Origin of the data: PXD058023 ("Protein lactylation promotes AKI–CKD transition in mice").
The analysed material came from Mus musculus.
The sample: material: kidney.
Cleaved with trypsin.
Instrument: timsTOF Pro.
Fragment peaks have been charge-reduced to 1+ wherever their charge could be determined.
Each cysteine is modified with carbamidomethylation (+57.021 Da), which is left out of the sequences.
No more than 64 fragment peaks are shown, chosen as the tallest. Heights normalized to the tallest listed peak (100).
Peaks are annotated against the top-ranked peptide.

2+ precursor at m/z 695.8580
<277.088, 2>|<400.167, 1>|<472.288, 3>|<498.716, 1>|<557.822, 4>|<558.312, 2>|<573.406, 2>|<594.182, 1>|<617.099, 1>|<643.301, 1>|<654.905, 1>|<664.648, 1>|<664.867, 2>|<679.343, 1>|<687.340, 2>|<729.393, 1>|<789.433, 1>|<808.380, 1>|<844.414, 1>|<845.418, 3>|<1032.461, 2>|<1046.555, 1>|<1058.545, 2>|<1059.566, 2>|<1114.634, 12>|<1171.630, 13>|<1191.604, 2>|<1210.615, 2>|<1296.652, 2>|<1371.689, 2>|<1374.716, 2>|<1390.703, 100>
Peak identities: 573.406 y4; 1114.634 y9; 557.822 y9++; 277.088 b2; 1032.461 b8; 687.340 precursor-NH3++
Candidates:
  M(+15.99)EPDETVK(+86.04)VLK (0.30)
Observed mass: 1389.701 Da